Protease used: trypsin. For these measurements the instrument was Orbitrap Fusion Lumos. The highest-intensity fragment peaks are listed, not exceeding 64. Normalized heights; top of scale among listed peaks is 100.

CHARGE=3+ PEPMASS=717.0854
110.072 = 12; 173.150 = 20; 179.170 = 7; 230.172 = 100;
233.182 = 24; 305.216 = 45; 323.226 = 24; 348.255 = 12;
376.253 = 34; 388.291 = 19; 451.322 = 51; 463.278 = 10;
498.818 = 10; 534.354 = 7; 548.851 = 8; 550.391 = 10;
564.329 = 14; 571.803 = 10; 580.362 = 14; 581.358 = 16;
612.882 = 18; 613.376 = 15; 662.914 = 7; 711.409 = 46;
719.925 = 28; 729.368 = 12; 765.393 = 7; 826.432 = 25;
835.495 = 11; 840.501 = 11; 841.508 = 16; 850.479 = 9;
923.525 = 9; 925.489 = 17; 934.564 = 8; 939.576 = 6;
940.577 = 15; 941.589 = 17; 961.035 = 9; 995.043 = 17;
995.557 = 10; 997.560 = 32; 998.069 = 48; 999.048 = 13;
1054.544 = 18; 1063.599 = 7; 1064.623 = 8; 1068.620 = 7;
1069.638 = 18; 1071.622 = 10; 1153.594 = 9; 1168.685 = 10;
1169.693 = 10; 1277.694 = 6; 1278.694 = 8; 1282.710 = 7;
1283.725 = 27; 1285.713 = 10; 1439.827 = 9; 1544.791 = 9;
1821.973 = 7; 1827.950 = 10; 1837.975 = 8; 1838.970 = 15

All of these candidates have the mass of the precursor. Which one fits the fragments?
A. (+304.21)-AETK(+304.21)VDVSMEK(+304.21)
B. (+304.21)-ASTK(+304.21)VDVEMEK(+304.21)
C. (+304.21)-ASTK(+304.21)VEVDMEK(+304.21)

Option C. Match counts for b and y ions: 5 for A, 10 for B and 13 for C.

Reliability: 0.99
Peak identities:
y1+	451.322
y3+	711.409
intact tag	305.216
b1+	376.253
b8++	719.925
y4+	826.432
b6++	612.882
y6+	1054.544
y5+	925.489
y2+	580.362
b3+	564.329
a1+	348.255
b2+	463.278
b4++	498.818
y7+	1153.594